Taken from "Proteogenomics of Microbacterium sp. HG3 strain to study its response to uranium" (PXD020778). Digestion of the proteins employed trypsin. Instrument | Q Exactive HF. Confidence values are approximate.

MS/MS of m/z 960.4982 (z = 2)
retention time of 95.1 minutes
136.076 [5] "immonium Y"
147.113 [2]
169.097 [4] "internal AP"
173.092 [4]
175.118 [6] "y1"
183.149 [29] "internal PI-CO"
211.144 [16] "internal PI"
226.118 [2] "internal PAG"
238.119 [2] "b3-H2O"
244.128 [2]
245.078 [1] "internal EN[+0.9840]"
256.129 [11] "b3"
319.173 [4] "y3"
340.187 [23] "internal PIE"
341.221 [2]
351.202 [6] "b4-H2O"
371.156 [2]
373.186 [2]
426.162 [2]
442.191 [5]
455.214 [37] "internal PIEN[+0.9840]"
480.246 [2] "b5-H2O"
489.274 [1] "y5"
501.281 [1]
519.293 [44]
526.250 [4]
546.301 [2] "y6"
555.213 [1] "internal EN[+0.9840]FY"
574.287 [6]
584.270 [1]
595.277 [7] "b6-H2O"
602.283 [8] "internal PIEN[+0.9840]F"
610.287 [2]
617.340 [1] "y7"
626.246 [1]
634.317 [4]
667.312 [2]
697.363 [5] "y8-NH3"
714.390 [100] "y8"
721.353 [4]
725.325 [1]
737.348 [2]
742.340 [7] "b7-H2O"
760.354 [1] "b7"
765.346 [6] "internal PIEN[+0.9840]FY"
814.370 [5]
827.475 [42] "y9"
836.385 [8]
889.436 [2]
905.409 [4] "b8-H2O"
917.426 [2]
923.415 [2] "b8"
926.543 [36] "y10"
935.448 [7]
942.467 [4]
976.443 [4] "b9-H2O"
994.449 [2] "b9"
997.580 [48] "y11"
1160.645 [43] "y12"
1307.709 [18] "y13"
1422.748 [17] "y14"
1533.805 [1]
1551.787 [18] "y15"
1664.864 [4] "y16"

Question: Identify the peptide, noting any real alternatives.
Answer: SAPIEN[+0.9840]FYAVIPAGGIGSR
Conf.: almost certain

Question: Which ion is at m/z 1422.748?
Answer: At m/z 1422.748 the ion is y14, which denotes the last 14 residues (NFYAVIPAGGIGSR), charge 1+.

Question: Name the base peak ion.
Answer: m/z 714.390: y8, the last 8 residues (PAGGIGSR), charge 1+.